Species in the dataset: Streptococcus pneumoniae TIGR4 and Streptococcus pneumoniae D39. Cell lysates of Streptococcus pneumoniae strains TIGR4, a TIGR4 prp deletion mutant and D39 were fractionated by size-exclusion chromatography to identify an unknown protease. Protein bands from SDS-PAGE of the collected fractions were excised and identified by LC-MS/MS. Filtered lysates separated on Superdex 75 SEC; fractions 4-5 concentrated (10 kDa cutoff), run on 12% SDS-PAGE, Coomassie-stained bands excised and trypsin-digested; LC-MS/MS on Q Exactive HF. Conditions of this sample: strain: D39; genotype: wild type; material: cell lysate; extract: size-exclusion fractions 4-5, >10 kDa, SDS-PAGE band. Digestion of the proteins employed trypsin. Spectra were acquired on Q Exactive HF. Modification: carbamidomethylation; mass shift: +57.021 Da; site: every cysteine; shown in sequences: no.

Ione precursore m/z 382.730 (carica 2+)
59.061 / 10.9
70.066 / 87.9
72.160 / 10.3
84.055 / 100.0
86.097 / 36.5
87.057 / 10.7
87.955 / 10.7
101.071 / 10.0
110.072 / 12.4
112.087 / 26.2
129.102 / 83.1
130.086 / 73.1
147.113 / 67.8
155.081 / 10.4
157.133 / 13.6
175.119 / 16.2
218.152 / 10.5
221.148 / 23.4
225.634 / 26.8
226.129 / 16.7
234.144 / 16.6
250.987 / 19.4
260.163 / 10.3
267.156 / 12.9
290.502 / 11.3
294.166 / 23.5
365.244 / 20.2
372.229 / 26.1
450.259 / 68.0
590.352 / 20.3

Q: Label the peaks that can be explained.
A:
y1 +K	147.11
y2 +A	218.15
y4 +GP	372.23
b2 +RH	294.17
b4 +VG	450.26
b4^2+	225.63
y1-H2O	129.10
y1-NH3	130.09
a3	365.24
GP internal	155.08
Imm-P	70.07
Imm-H	110.07
Imm-R-NH3	112.09

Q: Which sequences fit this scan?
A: {"RHVGPAK": "98%"}

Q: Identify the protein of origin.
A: Dihydroxy-acid dehydratase (ilvD, Q04I44, Streptococcus pneumoniae), residues 404 to 410.

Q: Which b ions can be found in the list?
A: b2 and b4.